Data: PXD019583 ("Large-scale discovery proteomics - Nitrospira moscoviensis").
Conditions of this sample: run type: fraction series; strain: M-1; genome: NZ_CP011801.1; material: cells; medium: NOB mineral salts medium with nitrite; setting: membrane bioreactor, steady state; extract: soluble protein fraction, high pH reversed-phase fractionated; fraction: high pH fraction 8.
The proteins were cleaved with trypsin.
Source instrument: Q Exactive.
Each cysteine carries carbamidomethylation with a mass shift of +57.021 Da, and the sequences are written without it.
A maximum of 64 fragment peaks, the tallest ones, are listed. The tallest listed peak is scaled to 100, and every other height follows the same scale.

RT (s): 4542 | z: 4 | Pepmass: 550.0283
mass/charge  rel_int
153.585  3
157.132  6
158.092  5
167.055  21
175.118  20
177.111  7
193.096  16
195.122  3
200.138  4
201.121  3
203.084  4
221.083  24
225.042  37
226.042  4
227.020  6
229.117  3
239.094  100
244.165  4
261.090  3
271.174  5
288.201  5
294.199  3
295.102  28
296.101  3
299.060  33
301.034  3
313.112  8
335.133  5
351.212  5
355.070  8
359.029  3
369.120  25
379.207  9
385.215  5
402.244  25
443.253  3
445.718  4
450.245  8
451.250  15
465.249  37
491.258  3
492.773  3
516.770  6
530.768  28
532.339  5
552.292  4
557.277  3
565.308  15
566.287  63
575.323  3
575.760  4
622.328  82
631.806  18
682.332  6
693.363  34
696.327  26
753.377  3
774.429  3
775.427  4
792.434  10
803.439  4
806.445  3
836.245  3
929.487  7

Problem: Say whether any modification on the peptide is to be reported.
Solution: Modifications to report: none.

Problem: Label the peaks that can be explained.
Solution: 175.12 y1; 288.20 y2; 402.24 y3; 565.31 y4; 622.33 y5; 693.36 y6; 806.45 y7; 379.21 b4; 450.25 b5; 792.43 b8; 929.49 b9; 465.25 b9 2+; 530.77 b10 2+; 566.29 b11 2+; 631.81 b12 2+; 696.33 b13 2+; 158.09 y1-NH3; 271.17 y2-NH3; 385.22 y3-NH3; 774.43 b8-H2O; 557.28 b11-H2O 2+; 351.21 a4; 203.08 int. MA; 261.09 int. ME; 335.13 int. GYN

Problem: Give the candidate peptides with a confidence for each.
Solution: AGLHALTQHMAMELAGYNIR (99%)

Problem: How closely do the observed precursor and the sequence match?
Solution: m/z calculated: 550.0306. Resulting error: -4.1 ppm.

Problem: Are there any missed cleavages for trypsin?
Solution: No.

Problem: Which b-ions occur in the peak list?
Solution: b4, b5, b8, b9, b10, b11, b12 and b13.

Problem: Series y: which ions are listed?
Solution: y1, y2, y3, y4, y5, y6 and y7.